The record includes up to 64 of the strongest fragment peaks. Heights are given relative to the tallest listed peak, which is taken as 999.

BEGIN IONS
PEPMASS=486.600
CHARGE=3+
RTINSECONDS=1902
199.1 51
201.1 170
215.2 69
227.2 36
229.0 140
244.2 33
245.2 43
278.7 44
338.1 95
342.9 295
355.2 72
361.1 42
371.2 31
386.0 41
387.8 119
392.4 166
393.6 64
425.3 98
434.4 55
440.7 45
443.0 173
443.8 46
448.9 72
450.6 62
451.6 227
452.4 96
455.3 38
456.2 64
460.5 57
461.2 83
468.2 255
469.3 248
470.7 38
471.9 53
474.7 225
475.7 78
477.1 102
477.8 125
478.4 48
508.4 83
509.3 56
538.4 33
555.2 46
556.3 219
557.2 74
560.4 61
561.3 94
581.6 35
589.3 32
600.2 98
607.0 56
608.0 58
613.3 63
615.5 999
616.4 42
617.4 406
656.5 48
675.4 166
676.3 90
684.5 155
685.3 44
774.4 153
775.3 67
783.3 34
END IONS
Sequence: DITIIQVDNGELK, probability 99%
Modified residues: none; Chemical formula: C63H108N16O23; Monoisotopic mass: 1456.7773 Da; Backbone bonds with an ion: 7 of 12
Identified fragments:
615.5  y11(2+)
342.9  b6(2+)
451.6  y8(2+)
556.3  b5
443.0  b4 or y8-H2O(2+)
201.1  a2
675.4  y6
392.4  b7(2+)
684.5  b6
774.4  y7
229.0  b2
387.8  y7(2+)
425.3  b4-H2O
600.2  b11(2+)
338.1  y6(2+)
676.3  y6+i
508.4  y9(2+)
557.2  b5+i
775.3  y7+i
560.4  y5
685.3  b6+i
783.3  b7

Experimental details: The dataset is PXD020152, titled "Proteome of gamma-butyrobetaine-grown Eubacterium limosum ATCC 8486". Derived from Eubacterium limosum. Digestion enzyme: trypsin. The instrument in this experiment was Orbitrap Fusion. The fragment scans are low resolution (about ±0.5 m/z).